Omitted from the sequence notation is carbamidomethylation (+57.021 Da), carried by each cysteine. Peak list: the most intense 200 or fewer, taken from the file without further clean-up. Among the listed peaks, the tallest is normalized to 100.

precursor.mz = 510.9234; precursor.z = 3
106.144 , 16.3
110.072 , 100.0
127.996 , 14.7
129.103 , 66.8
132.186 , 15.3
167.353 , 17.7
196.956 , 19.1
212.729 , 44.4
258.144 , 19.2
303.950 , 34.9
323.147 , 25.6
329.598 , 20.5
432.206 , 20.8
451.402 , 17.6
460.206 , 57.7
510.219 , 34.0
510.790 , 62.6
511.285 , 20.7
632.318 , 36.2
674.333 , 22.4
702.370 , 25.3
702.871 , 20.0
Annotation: 632.318: y5; 323.147: b3; 460.206: b4; 129.103: y1-H2O; 258.144: y2-NH3; 110.072: Imm-H
Suggested sequence: HNAHPTQIYGHQK
How sure: 90%
Competing matches: none close
PTMs: none | Elemental formula: C67H99N23O19 | Monoisotopic mass: 1529.7488 Da | Precursor error: -0.3 ppm | Share of listed intensity explained: 43% | Cleavages seen: 3 of 12 | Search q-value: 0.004 | Protein: Chloride channel protein 1 (Clcn1, Q64347) | Species: Mus musculus

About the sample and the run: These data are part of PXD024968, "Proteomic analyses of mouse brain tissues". The sample was obtained from Mus musculus. The study examines brain proteome changes in a creatine transporter (Slc6a8) knockout mouse model of creatine transporter deficiency and the effect of intranasal dodecyl creatine ester treatment. Label-free proteomics was done on cortex, hippocampus, cerebellum, brain stem and muscle from wild-type, vehicle-treated knockout and treated knockout mice (8 per group). This run set holds vehicle-treated knockout and wild-type mice. Protein digestion was performed with trypsin. The fragmentation method was HCD, and the measurements were made on Q Exactive HF.